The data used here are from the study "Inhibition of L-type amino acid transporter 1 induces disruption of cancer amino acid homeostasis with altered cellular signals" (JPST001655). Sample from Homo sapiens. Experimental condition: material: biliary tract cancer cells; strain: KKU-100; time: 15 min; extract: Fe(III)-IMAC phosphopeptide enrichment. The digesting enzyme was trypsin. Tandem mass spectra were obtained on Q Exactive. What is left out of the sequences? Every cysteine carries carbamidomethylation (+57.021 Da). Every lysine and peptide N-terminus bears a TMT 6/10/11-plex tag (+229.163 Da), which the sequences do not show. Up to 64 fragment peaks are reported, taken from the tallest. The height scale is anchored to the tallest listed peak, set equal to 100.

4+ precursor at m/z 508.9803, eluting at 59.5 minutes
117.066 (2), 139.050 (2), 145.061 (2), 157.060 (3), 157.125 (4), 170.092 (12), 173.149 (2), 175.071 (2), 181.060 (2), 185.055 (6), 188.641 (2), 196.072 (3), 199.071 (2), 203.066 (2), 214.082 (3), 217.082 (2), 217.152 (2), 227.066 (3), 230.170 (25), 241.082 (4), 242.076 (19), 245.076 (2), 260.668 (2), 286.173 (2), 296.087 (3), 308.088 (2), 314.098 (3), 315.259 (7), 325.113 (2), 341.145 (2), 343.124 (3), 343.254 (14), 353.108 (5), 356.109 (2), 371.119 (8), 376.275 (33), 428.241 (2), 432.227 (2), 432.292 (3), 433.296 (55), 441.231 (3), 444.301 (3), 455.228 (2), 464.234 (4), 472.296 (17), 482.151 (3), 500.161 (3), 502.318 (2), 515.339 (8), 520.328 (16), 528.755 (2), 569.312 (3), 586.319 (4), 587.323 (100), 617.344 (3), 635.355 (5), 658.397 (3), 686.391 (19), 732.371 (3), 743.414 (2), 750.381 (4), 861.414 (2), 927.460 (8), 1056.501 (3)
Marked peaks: 376.275 = y1 | 188.641 = y1(2+) | 433.296 = y2 | 217.152 = y2(2+) | 520.328 = y3 | 260.668 = y3(2+) | 635.355 = y4 | 750.381 = y5 | 343.254 = b1 | 472.296 = b2 | 587.323 = b3 | 686.391 = b4 | 743.414 = b5 | 502.318 = y3-H2O | 617.344 = y4-H2O | 732.371 = y5-H2O | 861.414 = y6-H2O | 569.312 = b3-H2O | 927.460 = b7-H3PO4 | 1056.501 = b8-H3PO4 | 315.259 = a1 | 444.301 = a2 | 658.397 = a4 | 117.066 = int. SG-CO | 145.061 = int. SG | 175.071 = int. DS-CO | 185.055 = int. DS-H2O | 203.066 = int. DS | 217.082 = int. ED-CO | 227.066 = int. ED-H2O | 245.076 = int. ED | 230.170 = tag ion
Candidate: IEDVGS[+79.9663]DEEDDSGK, 0.99
PTMs: phosphorylation on S6
Formula: C74[13C]8H132N17[15N]2O38P
Monoisotopic mass: 2031.8927 Da
Error: -0.3 ppm
Explained intensity: 75%
Neutral mass: 2031.892 Da